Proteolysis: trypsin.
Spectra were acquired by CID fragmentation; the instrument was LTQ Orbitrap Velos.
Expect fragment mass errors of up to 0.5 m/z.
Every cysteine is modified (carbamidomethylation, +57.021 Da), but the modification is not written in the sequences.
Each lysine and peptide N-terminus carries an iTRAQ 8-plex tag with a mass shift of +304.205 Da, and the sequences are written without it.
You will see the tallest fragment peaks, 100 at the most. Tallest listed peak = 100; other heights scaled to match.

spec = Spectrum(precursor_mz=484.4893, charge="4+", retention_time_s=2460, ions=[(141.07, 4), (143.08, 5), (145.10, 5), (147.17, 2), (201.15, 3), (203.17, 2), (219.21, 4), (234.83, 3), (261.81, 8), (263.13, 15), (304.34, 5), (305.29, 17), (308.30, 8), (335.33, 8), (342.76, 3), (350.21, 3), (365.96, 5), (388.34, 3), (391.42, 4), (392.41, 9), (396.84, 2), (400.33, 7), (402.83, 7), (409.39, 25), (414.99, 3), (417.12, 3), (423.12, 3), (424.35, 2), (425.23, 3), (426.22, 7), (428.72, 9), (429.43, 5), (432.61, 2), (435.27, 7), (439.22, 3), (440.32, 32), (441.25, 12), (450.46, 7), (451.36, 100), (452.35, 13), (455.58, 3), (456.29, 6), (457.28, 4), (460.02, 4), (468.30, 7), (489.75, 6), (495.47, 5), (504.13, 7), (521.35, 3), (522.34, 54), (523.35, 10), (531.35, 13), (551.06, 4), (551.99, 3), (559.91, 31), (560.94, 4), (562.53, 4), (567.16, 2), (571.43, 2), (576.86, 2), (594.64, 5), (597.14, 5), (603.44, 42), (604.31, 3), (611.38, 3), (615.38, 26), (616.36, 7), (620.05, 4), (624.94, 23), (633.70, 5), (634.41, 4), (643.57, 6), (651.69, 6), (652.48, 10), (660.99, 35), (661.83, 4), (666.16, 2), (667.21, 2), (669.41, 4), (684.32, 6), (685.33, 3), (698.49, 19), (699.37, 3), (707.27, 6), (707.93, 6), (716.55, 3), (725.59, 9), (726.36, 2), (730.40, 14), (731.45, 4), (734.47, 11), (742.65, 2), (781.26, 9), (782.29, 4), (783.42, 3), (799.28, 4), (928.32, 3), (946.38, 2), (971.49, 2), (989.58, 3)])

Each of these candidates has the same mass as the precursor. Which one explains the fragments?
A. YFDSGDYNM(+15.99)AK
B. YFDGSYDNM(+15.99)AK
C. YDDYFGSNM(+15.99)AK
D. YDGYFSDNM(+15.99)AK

Final answer: A, YFDSGDYNM(+15.99)AK.

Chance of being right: 99%
Annotation:
mz,ion
451.36,y1
522.34,y2
603.44,y8(2+)
660.99,y9(2+)
440.32,a1
559.91,y7(2+)
615.38,b2
409.39,b4(2+)
624.94,b8-18(2+)
698.49,b9-18(2+)
730.40,b3
452.35,y1 iso1
531.35,y6(2+)
734.47,y10(2+)
523.35,y2 iso1
652.48,y3-17 or y9-17(2+)
392.41,y4(2+)
725.59,y10-18(2+)
428.72,b5-18(2+)
335.33,y3(2+)
616.36,b2 iso1
468.30,b1
669.41,y3
731.45,b3 iso1
989.58,b6